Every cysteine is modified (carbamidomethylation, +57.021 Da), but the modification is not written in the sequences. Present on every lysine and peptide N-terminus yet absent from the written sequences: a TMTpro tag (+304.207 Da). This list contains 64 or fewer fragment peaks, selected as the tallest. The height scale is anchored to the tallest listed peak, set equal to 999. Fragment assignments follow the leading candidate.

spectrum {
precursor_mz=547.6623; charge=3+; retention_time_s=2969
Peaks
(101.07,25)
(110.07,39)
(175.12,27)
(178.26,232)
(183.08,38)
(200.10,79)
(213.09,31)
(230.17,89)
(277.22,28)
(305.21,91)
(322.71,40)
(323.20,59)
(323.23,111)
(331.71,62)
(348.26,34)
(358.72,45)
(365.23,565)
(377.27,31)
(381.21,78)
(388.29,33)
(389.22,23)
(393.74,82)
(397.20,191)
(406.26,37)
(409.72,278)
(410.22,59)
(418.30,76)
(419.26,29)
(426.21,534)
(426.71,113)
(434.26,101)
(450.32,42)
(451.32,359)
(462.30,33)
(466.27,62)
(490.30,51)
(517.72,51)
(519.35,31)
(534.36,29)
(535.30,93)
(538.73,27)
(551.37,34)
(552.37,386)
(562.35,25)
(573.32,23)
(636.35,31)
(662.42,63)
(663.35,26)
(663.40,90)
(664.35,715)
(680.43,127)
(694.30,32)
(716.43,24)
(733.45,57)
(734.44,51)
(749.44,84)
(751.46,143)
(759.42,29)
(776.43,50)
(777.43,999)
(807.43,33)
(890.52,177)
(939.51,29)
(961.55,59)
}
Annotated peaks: 451.32 [y1 +K] | 552.37 [y2 +T] | 680.43 [y3 +Q] | 751.46 [y4 +A] | 406.26 [b1 +T] | 535.30 [b2 +E] | 664.35 [b3 +E] | 777.43 [b4 +L] | 890.52 [b5 +I] | 961.55 [b6 +A] | 534.36 [y2-H2O] | 662.42 [y3-H2O] | 663.40 [y3-NH3] | 331.71 [y3-H2O 2+] | 733.45 [y4-H2O] | 734.44 [y4-NH3] | 759.42 [b4-H2O] | 636.35 [a3] | 749.44 [a4] | 200.10 [AQ internal] | 101.07 [Imm-Q] | 305.21 [tag ion]
Call: TEELIAQTK
ID confidence: 0.99
Intensity explained: 52%; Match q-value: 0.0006; Precursor neutral mass: 1639.965 Da

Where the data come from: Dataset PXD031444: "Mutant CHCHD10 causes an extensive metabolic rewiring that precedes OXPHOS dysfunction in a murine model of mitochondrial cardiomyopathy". Origin (species): Mus musculus. Conditions of this sample: material: heart. The enzyme used for digestion was trypsin. Which instrument and fragmentation? Orbitrap Fusion Lumos and HCD.